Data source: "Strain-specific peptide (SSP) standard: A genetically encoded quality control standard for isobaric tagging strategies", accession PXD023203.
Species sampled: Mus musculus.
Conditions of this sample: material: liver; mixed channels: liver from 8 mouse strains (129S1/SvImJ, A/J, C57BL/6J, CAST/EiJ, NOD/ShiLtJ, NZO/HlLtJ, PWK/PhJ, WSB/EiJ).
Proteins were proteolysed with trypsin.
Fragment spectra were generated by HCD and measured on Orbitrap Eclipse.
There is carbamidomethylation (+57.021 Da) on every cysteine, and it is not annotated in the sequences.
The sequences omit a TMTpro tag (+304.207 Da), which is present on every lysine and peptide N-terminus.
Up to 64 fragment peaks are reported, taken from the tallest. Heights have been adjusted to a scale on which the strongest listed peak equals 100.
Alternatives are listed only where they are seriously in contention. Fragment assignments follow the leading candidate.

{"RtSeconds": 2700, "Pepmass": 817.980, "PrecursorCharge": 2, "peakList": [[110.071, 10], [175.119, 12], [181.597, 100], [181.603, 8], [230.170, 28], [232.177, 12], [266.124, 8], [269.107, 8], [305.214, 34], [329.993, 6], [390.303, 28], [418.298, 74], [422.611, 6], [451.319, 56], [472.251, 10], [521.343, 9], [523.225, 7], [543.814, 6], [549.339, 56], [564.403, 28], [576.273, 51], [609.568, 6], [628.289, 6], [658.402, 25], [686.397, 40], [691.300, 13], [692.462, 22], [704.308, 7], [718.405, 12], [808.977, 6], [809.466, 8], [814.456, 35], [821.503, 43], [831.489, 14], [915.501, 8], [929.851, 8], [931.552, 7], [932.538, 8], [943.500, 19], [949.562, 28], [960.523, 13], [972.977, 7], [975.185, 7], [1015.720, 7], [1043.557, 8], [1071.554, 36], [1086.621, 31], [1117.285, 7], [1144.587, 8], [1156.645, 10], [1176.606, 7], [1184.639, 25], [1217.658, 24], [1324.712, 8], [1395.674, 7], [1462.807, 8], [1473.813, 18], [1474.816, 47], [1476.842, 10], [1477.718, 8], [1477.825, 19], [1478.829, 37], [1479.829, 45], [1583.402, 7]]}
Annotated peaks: 451.32 -> y1, 564.40 -> y2, 692.46 -> y3, 821.50 -> y4, 949.56 -> y5, 1086.62 -> y6, 543.81 -> y6^2, 1217.66 -> y7, 418.30 -> b1, 549.34 -> b2, 686.40 -> b3, 814.46 -> b4, 943.50 -> b5, 472.25 -> b5^2, 1071.55 -> b6, 1184.64 -> b7, 931.55 -> y5-H2O, 932.54 -> y5-NH3, 390.30 -> a1, 521.34 -> a2, 658.40 -> a3, 915.50 -> a5, 1043.56 -> a6, 1156.65 -> a7, 808.98 -> p-H2O^2, 809.47 -> p-NH3^2, 266.12 -> int HQ, 269.11 -> int MH, 523.23 -> int HQEQ, 110.07 -> Imm-H, 305.21 -> tag ion
Assignment: LMHQEQLK [secure]
Calculated monoisotopic mass: 1633.9471 Da
Share of listed intensity explained: 56%
Protein match: 3-hydroxyanthranilate 3,4-dioxygenase (Haao, Q78JT3)
Neutral mass: 1633.945 Da